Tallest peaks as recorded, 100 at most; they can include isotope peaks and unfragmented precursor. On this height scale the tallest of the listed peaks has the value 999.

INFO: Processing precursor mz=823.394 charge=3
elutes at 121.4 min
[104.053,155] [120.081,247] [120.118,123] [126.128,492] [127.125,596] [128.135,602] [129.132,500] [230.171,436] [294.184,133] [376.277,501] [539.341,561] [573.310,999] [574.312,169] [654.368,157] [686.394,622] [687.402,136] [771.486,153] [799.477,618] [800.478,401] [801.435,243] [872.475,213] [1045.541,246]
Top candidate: (+229.16)-LDDILMDM(+15.99)GMTDAFDYK(+229.16), uncertain; alternatively (+229.16)-LDDILMDMGM(+15.99)TDAFDYK(+229.16), uncertain
The site of the modification is ambiguous.
Organism: Danio rerio
Labelled peaks for the leading candidate: 573.310 b3 | 686.394 b4 | 799.477 b5 | 128.135 tag reporter | 127.125 tag reporter | 539.341 y2 | 376.277 y1 | 129.132 tag reporter | 126.128 tag reporter | 230.171 tag ion | 800.478 b5 iso1 | 120.081 imm F | 1045.541 b7 | 801.435 y4 | 872.475 y5 | 574.312 b3 iso1 | 654.368 y3 | 104.053 imm M | 771.486 a5 | 687.402 b4 iso1

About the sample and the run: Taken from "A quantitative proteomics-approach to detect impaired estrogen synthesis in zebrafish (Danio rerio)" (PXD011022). Species: Danio rerio. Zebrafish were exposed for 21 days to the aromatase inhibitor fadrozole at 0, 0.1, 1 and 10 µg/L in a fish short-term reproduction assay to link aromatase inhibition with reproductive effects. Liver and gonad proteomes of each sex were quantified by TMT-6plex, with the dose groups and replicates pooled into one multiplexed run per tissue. The proteins were cleaved with trypsin. Instrument used: Q Exactive.